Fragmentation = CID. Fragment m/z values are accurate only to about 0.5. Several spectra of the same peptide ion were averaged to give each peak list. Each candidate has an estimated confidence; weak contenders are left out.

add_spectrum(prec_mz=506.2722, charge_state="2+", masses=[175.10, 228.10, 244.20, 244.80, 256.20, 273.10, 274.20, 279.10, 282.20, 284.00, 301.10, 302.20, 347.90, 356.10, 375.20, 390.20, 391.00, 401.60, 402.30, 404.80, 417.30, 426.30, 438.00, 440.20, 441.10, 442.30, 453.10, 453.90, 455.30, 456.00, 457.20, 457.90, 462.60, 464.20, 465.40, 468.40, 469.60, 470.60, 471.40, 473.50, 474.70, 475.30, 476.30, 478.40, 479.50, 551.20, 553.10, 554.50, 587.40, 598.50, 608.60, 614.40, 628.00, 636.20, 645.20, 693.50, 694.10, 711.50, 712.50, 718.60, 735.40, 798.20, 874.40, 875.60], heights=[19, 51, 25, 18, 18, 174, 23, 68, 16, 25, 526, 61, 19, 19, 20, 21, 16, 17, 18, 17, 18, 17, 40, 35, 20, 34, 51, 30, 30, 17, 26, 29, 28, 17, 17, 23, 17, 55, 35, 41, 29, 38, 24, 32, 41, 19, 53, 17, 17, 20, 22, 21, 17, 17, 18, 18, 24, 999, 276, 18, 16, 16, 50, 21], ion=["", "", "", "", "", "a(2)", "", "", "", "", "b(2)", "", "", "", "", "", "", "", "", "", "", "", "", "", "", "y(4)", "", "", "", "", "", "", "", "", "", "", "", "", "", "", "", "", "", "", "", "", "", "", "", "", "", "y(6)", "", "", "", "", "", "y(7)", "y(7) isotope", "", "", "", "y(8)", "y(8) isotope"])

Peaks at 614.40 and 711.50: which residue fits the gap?
The spacing comes out at 97.10. That corresponds to proline (P), residue mass 97.05.

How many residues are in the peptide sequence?
Residues: 9.

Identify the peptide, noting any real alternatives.
HYPATGPLR
Est. probability: 99%
Not ruled out: none

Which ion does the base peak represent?
Identity of m/z 711.50: y(7) - the last 7 residues (PATGPLR), charge 1+.